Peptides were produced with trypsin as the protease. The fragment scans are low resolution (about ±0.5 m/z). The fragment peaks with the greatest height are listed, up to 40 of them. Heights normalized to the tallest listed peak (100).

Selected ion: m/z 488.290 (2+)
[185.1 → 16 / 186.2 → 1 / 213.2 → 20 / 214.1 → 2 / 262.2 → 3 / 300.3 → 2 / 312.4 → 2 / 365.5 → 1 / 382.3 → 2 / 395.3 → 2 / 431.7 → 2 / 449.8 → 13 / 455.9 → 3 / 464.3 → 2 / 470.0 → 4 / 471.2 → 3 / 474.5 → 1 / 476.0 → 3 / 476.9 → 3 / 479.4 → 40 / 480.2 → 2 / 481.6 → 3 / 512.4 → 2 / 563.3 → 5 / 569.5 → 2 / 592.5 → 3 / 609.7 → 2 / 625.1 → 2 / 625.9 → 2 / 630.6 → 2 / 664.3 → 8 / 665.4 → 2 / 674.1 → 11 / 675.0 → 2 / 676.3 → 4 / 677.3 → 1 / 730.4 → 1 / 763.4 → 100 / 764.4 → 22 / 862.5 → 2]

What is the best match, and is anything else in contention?
IVSISEVTK
P(correct): 0.99

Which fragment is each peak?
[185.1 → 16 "a2" / 186.2 → 1 "none" / 213.2 → 20 "b2" / 214.1 → 2 "none" / 262.2 → 3 "none" / 300.3 → 2 "none" / 312.4 → 2 "none" / 365.5 → 1 "none" / 382.3 → 2 "none" / 395.3 → 2 "none" / 431.7 → 2 "none" / 449.8 → 13 "none" / 455.9 → 3 "none" / 464.3 → 2 "none" / 470.0 → 4 "none" / 471.2 → 3 "none" / 474.5 → 1 "none" / 476.0 → 3 "none" / 476.9 → 3 "none" / 479.4 → 40 "precursor-H2O++" / 480.2 → 2 "none" / 481.6 → 3 "none" / 512.4 → 2 "none" / 563.3 → 5 "y5" / 569.5 → 2 "none" / 592.5 → 3 "none" / 609.7 → 2 "none" / 625.1 → 2 "none" / 625.9 → 2 "none" / 630.6 → 2 "none" / 664.3 → 8 "none" / 665.4 → 2 "none" / 674.1 → 11 "none" / 675.0 → 2 "none" / 676.3 → 4 "y6" / 677.3 → 1 "y6 iso1" / 730.4 → 1 "none" / 763.4 → 100 "y7" / 764.4 → 22 "y7 iso1" / 862.5 → 2 "none"]